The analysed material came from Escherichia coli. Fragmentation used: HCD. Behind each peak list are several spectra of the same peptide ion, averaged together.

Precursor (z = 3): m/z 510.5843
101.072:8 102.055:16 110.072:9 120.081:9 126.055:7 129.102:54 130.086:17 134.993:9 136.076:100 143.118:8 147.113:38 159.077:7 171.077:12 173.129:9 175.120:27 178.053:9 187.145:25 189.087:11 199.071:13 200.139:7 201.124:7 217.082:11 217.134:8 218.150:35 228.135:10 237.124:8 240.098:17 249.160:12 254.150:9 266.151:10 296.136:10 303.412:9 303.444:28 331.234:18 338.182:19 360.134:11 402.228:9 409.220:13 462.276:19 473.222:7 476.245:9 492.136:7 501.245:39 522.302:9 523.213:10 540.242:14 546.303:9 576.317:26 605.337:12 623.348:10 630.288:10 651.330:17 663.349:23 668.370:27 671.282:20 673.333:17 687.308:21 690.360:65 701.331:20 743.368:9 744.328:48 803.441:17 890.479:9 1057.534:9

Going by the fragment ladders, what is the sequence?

The precursor, m/z 510.5843 with charge state 3+, has neutral mass 1528.731 Da.

y series, reading in from the C-terminus, initial value water plus a proton (19.018):
y1 175.120: +156.102 = R
y2 338.182: +163.062 = Y
y3 501.245: +163.063 = Y
y4 630.288: +129.043 = E
y5 687.308: +57.020 = G
y6 744.328: +57.020 = G
Subtracting the last y ion from MH+: 785.41 = residues left unassigned

b-ion ladder, read starting at the N-terminus, from a single proton (1.007):
b2 159.077: +158.070 = a gap (could be A + S, or G + T, in either order)
b3 296.136: +137.059 = H
b4 409.220: +113.084 = L/I
b5 522.302: +113.082 = L/I
b6 623.348: +101.046 = T

Joining the ladders at b 623.348 and y 744.328: 163.07 = Y

Sequence with mass gaps: <158.070>HLLTYGGEYYR. Read L as L or I.

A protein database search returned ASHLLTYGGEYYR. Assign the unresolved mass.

AS accounts for the 158.070 gap (calc. 158.069).
The whole peptide comes to 1528.731 Da, against 1528.731 measured.

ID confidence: confident
Peak identities: immonium E = 102.055, immonium H = 110.072, immonium Y = 136.076, b2 = 159.077, y1 = 175.120, b3 = 296.136, y2 = 338.182, b4 = 409.220, y3 = 501.245, b5 = 522.302, b6-H2O = 605.337, b6 = 623.348, y4 = 630.288, y5 = 687.308, y6 = 744.328